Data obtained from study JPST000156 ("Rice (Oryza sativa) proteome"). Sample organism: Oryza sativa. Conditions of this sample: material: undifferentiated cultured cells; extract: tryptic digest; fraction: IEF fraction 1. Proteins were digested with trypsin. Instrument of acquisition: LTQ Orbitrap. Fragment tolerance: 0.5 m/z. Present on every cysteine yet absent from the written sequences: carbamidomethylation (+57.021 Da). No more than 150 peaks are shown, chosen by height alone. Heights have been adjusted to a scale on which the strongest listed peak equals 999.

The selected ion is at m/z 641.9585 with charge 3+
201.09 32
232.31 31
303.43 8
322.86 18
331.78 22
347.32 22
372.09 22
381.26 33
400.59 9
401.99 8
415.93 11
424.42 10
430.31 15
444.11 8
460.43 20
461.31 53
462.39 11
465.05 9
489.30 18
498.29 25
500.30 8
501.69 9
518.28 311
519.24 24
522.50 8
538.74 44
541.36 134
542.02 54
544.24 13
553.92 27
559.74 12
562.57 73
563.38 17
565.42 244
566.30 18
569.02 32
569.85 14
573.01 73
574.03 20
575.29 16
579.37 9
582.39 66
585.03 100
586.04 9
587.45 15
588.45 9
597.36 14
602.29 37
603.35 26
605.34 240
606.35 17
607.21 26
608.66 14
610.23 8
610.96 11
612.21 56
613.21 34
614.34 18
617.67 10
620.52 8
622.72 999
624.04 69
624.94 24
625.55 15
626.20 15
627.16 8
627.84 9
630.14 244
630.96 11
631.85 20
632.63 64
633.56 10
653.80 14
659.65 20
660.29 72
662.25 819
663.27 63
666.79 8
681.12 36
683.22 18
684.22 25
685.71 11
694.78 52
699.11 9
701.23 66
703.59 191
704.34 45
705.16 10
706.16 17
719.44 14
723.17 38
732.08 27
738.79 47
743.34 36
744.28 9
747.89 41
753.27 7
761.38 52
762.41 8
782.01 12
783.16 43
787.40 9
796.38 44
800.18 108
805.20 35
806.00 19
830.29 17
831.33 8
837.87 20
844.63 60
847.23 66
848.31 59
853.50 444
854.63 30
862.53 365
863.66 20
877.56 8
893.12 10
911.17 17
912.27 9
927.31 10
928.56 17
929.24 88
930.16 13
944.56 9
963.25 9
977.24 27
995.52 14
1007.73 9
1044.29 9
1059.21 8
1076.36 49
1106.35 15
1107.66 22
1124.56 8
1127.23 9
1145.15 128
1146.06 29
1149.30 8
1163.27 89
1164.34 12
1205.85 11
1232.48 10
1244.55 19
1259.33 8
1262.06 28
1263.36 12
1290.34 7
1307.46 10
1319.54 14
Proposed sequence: SLNDGDVVEFSVGSGNDGR (confidence 99%)
Mods: none | Molecular formula: C78H122N24O33 | Theoretical neutral mass: 1922.8606 Da | Bond coverage: 13 of 18 | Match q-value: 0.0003 | Observed mass: 1922.854 Da
Annotation: b12-H2O++ = 622.72, y7 = 662.25, y17-H2O++ = 853.50, y17++ = 862.53, y5 = 518.28, y6 = 605.34, b14++ = 703.59, b8 = 800.18, b6-NH3 = 585.03, b11 = 1163.27, b9 = 929.24, b13++ = 660.29, b11++ = 582.39, b7 = 701.23, y7 isotope = 663.27, y12++ = 612.21, y4 = 461.31, y8 = 761.38, b10 = 1076.36, b10++ = 538.74, y15++ = 747.89, b6 = 602.29, y8-H2O = 743.34, y16++ = 805.20, b2 = 201.09, b7-NH3 = 684.22, y10++ = 498.29, y5 isotope = 519.24, b12++ = 631.85, y6 isotope = 606.35, b9 isotope = 930.16, b11 isotope = 1164.34, y4 isotope = 462.39, y8-H2O isotope = 744.28, b6-NH3 isotope = 586.04, y8 isotope = 762.41